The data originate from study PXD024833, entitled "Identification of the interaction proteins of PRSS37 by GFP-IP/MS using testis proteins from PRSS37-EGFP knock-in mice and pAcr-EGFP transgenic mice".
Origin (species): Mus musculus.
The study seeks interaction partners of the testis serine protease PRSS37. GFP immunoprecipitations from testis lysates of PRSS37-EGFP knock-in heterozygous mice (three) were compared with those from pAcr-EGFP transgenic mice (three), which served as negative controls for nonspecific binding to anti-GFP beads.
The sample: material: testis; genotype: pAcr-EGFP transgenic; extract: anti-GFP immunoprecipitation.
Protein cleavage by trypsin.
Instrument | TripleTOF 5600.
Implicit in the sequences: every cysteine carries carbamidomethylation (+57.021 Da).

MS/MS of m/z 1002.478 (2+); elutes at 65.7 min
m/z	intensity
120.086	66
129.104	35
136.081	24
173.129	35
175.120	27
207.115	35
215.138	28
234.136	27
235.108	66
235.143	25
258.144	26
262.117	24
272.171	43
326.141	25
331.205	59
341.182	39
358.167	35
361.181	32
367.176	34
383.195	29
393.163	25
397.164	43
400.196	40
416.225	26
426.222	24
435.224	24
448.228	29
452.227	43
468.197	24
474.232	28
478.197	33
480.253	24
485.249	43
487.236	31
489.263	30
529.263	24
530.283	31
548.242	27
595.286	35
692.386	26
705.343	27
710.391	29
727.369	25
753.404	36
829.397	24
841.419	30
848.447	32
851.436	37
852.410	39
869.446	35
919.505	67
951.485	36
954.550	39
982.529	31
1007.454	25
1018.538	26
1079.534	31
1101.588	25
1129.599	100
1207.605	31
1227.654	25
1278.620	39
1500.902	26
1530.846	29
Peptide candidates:
1. SFVNFMAQQVFSESAPSK (firm, 99%)
PTMs: none | Monoisotopic mass: 2002.9459 Da | Matched intensity: 17% | Bond coverage: 9 of 17 | From protein: Acrosomal protein KIAA1210 (Kiaa1210, E9Q0C6) | Location: 1237-1254 | Measured neutral mass: 2002.941 Da
Peak assignments:
y5 489.263
y7 705.343
y8 852.410
y9 951.485
y10 1079.534
y11 1207.605
y12 1278.620
b2 235.108
b5 595.286
a2 207.115